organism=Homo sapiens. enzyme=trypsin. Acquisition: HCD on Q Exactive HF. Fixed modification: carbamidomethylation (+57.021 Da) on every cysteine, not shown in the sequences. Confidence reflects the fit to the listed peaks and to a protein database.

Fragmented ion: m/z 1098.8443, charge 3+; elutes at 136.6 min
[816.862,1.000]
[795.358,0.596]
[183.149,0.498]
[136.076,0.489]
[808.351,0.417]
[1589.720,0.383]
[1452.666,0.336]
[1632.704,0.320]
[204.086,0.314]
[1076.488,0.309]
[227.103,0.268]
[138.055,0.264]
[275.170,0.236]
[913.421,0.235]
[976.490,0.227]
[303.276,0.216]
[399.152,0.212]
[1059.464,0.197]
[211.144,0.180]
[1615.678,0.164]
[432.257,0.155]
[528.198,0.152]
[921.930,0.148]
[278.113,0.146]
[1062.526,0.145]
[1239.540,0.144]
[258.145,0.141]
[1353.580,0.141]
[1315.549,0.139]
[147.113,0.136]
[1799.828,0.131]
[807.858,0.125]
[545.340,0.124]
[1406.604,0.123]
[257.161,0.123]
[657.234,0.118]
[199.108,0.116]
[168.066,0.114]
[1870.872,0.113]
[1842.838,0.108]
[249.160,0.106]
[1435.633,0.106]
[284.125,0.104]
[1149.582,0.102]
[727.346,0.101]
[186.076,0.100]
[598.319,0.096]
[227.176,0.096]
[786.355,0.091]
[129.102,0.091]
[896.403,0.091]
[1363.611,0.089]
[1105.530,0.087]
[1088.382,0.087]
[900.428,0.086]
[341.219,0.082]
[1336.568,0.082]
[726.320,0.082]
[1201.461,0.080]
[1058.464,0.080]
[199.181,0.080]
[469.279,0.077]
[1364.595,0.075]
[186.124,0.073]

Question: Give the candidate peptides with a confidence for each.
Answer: LLNQEEGEYYNVPIPEGDEEGNMELR[+0.9840]QK (prob. 0.90)

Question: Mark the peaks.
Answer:
  129.102 y1-H2O
  136.076 imm(Y)
  147.113 y1
  183.149 internal PI-CO
  199.108 internal PE-CO
  199.181 a2
  211.144 internal PI
  227.103 internal PE
  227.176 b2
  257.161 y2-H2O
  258.145 y2-NH3
  275.170 y2
  278.113 internal YN
  284.125 internal PEG
  341.219 b3
  399.152 internal PEGD
  432.257 y3
  469.279 b4
  545.340 y4
  598.319 b5
  657.234 internal PEGDEE
  807.858 y14-H2O++
  808.351 y14-NH3++
  816.862 y14++
  896.403 b8-NH3
  913.421 b8
  921.930 y16++
  976.490 y8
  1058.464 b9-H2O
  1059.464 b9-NH3
  1076.488 b9
  1105.530 y9
  1239.540 b10
  1336.568 b11-NH3
  1353.580 b11
  1406.604 y12
  1435.633 b12-NH3
  1452.666 b12
  1615.678 y14-NH3
  1632.704 y14
  1842.838 y16
  1870.872 b16-H2O